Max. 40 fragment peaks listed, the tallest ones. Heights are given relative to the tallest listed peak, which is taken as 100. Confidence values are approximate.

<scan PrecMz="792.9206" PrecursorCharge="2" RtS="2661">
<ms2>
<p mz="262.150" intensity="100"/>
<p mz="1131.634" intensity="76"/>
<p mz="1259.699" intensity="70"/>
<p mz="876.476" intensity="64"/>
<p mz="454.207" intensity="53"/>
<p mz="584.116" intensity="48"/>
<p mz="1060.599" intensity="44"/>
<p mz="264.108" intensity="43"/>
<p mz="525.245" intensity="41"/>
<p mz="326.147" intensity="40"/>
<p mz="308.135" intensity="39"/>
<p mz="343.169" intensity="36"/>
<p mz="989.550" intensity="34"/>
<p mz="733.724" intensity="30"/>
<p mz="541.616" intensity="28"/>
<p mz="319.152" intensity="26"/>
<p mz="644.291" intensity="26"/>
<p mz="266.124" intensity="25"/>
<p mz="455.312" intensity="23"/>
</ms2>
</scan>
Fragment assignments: y(2) (262.15), y(7) (876.48), y(8) (989.55), y(9) (1060.60), y(10) (1131.63), y(11) (1259.70), b(3) (326.15), b(4) (454.21), b(5) (525.25), b(3)-H2O (308.14), HQ internal (266.12)
Interpretation: STHQAAIVSK[Lactyl]IDSR [very low]
Neutral mass: 1583.827 Da

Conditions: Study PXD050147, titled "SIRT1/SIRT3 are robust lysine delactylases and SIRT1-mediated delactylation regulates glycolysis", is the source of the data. Species: Homo sapiens. Conditions of this sample: strain: HepG2; material: cells; health: hepatoblastoma; genotype: SIRT1 knockout; extract: lysine lactylation peptide enrichment (pan anti-Kla). The peptides result from digestion with trypsin. Instrument: Q Exactive HF (fragmentation by HCD).